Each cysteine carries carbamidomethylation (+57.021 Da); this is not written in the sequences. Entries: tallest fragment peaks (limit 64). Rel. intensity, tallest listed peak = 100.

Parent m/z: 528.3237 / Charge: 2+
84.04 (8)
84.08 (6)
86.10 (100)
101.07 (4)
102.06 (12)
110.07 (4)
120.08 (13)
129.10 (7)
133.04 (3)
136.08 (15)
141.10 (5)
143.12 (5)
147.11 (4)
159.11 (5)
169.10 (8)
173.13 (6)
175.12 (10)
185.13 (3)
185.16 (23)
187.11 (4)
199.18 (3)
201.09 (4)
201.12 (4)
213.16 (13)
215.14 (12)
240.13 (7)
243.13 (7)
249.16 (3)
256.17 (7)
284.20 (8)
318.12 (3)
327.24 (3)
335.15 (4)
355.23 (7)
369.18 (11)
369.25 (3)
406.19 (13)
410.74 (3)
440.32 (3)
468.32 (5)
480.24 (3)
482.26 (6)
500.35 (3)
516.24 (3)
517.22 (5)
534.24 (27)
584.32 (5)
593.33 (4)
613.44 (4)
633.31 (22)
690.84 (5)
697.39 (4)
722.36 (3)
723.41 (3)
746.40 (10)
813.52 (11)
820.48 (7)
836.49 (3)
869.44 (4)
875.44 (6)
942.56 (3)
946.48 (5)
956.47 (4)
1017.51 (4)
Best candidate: LEAELLVLR [60%]
What each peak is: 84.04: imm. E-H2O | 86.10: imm. L/I | 102.06: imm. E | 175.12: y1 | 215.14: a2 | 243.13: b2 | 500.35: y4 | 613.44: y5 | 813.52: y7 | 942.56: y8

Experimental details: Material from Homo sapiens was analysed. Sample details: material: frontal cortex; clinical group: normal. Proteins were digested with trypsin. Run on Q Exactive HF, fragmented with HCD.